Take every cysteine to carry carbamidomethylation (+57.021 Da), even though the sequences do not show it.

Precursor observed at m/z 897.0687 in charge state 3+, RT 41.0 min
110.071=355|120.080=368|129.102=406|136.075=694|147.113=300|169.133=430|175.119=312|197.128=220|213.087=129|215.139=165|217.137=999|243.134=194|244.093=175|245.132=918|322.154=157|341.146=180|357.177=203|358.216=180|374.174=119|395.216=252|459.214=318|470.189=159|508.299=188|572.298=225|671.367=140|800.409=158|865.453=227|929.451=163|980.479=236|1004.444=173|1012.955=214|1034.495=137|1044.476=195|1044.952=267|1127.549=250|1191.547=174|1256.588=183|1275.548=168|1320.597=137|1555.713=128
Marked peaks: imm H at 110.071, imm F at 120.080, y1 at 175.119, int PD at 213.087, int LE-CO at 215.139, a2 at 217.137, int LE at 243.134, int EN at 244.093, b2 at 245.132, y2 at 322.154, int ENP at 341.146, int LEN at 357.177, b3 at 358.216, int MLE at 374.174, y3-CH4SO at 395.216, y3 at 459.214, int PDQE at 470.189, y4-CH4SO at 508.299, y4 at 572.298, y5 at 671.367, y6 at 800.409, y7-CH4SO at 865.453, y7 at 929.451, y8-CH4SO at 980.479, y17-CH4SO^2 at 1012.955, y8 at 1044.476, y17^2 at 1044.952, y9-CH4SO at 1127.549, y9 at 1191.547, y10-CH4SO at 1256.588, y10 at 1320.597, y13-CH4SO at 1555.713
Best hit: IMLENPDQEGNQEFDEEVLHM(+15.99)R, firm, 99%
PTMs: oxidation on M21; Precursor mass error: +1.7 ppm; Matched intensity: 76%; Cleavages seen: 13 of 21; Protein's organism: Prevotella intermedia; Neutral mass: 2688.184 Da; Order not shown by the fragments: I1-M2, E4-N5, P6-Q12

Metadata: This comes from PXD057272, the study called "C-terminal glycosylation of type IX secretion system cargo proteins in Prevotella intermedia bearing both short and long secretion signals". Sample origin: Prevotella intermedia ATCC 25611 = DSM 20706. The sample: strain: ATCC 25611; medium: brain-heart infusion and tryptic soy broth with hemin, vitamin K and cysteine; time: 24 h growth. The sample was digested using trypsin. The instrument was Orbitrap Fusion Lumos.